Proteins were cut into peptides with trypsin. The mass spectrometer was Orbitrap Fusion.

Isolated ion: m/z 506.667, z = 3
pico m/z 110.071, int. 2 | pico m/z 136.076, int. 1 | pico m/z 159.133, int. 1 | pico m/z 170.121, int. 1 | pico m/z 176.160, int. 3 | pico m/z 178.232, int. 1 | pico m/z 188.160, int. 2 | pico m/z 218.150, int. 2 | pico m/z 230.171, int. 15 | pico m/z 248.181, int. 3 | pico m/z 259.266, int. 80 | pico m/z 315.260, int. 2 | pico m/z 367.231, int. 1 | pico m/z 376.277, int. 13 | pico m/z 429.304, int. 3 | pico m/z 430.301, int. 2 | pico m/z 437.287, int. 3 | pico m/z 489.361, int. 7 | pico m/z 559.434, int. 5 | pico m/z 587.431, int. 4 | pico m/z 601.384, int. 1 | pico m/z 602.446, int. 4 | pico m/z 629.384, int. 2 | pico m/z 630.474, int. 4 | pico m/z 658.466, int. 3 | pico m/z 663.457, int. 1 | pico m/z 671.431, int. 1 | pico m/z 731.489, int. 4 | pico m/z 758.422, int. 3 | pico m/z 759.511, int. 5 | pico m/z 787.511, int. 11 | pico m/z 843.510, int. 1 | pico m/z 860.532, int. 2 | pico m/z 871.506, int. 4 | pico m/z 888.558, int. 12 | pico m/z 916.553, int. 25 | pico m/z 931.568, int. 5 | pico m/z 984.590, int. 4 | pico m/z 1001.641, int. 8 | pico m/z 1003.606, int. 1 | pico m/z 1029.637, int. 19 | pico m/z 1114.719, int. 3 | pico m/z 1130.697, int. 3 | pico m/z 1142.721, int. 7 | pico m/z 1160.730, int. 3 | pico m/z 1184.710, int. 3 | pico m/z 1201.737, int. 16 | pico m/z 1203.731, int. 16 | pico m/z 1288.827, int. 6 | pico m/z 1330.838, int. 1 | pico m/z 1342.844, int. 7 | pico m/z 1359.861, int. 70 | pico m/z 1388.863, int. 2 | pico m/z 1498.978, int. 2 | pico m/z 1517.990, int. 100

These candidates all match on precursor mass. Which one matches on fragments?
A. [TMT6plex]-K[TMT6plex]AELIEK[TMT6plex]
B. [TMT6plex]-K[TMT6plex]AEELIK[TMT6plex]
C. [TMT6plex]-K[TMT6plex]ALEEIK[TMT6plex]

B. Matched b and y ion counts: 8 for A, 12 for B and 8 for C.

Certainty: good
Peak identities:
- 230.17: tag ion
- 376.28: y1
- 489.36: y2
- 559.43: a1
- 587.43: b1
- 602.45: y3
- 630.47: a2
- 658.47: b2
- 731.49: y4
- 759.51: a3
- 787.51: b3
- 843.51: y5-17
- 860.53: y5
- 888.56: a4
- 916.55: b4
- 931.57: y6
- 1001.64: a5
- 1029.64: b5
- 1142.72: b6
- 1517.99: precursor